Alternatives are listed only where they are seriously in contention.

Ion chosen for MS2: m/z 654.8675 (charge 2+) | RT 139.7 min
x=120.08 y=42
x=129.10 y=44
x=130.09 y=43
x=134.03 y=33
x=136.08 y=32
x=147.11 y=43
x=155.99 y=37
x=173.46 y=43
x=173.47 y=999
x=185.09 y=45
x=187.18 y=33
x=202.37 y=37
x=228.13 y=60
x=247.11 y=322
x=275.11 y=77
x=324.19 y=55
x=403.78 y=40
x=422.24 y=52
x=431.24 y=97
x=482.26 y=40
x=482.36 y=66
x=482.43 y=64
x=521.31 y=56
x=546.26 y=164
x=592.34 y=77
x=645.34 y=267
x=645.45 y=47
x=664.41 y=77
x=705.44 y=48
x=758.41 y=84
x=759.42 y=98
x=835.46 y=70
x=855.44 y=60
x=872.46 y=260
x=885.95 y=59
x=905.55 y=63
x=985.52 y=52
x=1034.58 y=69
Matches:
1. (-17.03)-QVIINLVDQAGR 99%
Modified residues: cyclisation to pyroglutamate on the N-terminus; Chemical formula: C57H97N17O18; Theoretical neutral mass: 1307.7197 Da; Explained intensity: 28%; Source protein: Phosphatidylinositide phosphatase SAC2 (INPP5F, Q9Y2H2); Residues: 372-383; Organism: Homo sapiens
Annotated peaks: 431.24 (y4), 546.26 (y5), 645.34 (y6), 758.41 (y7), 872.46 (y8), 324.19 (b3), 664.41 (b6), 855.44 (y8-NH3)

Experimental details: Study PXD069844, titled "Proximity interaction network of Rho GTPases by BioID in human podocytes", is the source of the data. The sample originates from Homo sapiens. Recorded for this sample: material: immortalized podocytes, streptavidin pulldown; treatment: BioID bait Rac1; genotype: nucleotide-free mutant. The enzyme used for digestion was trypsin. The experiment used Orbitrap Fusion as its mass spectrometer.